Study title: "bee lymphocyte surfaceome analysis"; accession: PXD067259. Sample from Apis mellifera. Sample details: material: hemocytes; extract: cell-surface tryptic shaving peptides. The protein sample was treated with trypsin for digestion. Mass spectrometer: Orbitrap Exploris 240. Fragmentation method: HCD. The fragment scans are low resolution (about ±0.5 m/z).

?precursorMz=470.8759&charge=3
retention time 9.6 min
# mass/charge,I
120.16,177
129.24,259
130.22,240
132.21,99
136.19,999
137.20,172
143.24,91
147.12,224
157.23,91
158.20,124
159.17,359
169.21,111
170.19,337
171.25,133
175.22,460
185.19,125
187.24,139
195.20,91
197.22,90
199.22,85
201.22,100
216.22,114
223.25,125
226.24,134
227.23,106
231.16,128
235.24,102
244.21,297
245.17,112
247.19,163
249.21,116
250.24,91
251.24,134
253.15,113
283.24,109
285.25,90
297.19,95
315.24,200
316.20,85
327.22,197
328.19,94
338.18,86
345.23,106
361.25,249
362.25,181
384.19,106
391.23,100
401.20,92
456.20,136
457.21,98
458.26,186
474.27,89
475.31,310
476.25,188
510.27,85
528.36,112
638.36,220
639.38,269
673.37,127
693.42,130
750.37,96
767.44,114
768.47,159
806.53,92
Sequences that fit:
* ETNEAVEYNGER: 0.99
Modified residues: none | Elemental formula: C57H87N17O25 | Calculated mass: 1409.6059 Da | Intensity explained: 30% | Protein: Protein disulfide-isomerase (LOC551435, A0A7M7SQD3) | Species: Apis mellifera | Measured neutral mass: 1409.606 Da | Order not fixed by the main ion series: E1-T2, A5-V6, G10-E11
Peak identities: immonium Y at 136.19, y1 at 175.22, b2 at 231.16, b3-H2O at 327.22, b3 at 345.23, y3 at 361.25, y6++ at 384.19, b4-H2O at 456.20, b4 at 474.27, y4 at 475.31, y5 at 638.36, y6 at 767.44